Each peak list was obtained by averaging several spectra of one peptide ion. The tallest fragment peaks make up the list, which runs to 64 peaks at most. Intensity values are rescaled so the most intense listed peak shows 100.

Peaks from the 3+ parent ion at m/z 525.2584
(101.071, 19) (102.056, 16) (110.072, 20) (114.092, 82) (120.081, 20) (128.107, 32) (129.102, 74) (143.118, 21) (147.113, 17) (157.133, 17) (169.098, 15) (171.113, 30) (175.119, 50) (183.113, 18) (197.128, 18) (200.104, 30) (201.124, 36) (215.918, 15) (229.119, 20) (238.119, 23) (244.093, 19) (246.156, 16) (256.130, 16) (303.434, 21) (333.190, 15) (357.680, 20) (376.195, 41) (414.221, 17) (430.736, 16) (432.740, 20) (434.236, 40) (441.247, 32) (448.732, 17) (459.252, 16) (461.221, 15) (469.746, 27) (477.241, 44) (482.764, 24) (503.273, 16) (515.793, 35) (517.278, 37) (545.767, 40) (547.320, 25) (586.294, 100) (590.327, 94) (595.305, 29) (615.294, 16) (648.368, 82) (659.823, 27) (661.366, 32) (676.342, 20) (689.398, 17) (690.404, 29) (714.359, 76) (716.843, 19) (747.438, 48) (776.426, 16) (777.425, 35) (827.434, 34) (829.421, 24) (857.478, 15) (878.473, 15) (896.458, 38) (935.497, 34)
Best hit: [Acetyl]-VNEVNFDKPENAR
Conf.: confident
Alternatives: n/a
Molecular formula: C67H104N20O24 | Intensity explained: 24% | Cleavages seen: 8 of 12 | Protein's organism: Escherichia coli | Order not fixed by the main ion series: N5-F6, D7-K8, P9-N11
What each peak is: y5 586.29; a1 114.09; y1 175.12; y9²⁺ 545.77; y10²⁺ 595.31; y11²⁺ 659.82; y7 829.42; b2-H2O 238.12; imm F 120.08; y12²⁺ 716.84; b2 256.13; y2 246.16; imm E 102.06

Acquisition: Origin (species): Escherichia coli. Peptide fragmentation: HCD.